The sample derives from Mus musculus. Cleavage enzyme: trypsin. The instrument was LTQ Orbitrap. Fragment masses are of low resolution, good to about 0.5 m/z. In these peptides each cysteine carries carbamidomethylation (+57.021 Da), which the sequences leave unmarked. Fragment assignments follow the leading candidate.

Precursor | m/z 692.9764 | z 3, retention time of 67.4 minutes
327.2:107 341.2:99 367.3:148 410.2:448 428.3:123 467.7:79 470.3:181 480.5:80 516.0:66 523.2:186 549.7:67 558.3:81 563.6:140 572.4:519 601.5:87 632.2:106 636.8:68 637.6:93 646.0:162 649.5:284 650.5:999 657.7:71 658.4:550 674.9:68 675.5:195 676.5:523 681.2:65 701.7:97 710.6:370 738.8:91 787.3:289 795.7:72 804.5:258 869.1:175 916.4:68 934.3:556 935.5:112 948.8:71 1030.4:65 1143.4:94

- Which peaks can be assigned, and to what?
  - 341.2: y2
- 470.3: y3
- 601.5: y4
- 658.4: y5
- 787.3: y6
- 934.3: y7
- 467.7: y7(2+)
- 1030.4: b9
- 572.4: b10(2+)
- 646.0: b11(2+)
- 710.6: b12(2+)
- 738.8: b13(2+)
- 804.5: b14(2+)
- 869.1: b15(2+)
- 948.8: b16(2+)
- 636.8: b11-H2O(2+)
- 563.6: b10-H2O(2+) or b10-NH3(2+)
- 935.5: y7 iso1

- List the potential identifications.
  THNSALEYNIFEGMECR(+6) [99%]

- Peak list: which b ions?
  b9, b10, b11, b12, b13, b14, b15 and b16.

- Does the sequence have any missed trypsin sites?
  There are none.

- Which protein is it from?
  Dihydropyrimidinase-related protein 2 (Dpysl2, O08553), residues 424 to 440.